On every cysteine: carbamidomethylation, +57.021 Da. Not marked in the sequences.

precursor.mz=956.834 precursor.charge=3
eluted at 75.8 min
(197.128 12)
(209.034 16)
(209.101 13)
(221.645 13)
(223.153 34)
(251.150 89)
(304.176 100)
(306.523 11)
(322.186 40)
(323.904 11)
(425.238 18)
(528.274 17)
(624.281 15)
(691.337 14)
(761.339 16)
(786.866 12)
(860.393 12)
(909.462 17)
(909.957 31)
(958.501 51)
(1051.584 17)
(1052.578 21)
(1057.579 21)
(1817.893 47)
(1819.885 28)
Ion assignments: {"197.128": "PV internal", "209.101": "AH internal", "223.153": "a2", "251.150": "b2", "304.176": "b3-H2O", "322.186": "b3", "425.238": "b8-H2O^2+", "909.462": "y18^2+", "909.957": "y18^2+ 13C", "958.501": "y10", "1051.584": "b10", "1057.579": "y11", "1817.893": "y18"}
Candidates:
- HLAPVFTTLAPPDGWAHVGAVGAGHYVK (weak, 60%)
Neutral mass: 2867.480 Da

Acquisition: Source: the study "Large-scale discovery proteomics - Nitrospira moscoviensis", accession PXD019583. The specimen is from Nitrospira moscoviensis. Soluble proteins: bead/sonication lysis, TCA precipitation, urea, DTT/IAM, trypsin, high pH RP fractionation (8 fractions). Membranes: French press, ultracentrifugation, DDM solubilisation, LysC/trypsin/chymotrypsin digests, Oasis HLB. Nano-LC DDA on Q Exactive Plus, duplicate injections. Sample conditions: run type: fraction series; strain: M-1; genome: NZ_CP011801.1; material: cells; medium: NOB mineral salts medium with nitrite; setting: membrane bioreactor, steady state; extract: soluble protein fraction, high pH reversed-phase fractionated; fraction: high pH fraction 8. Protein cleavage by trypsin.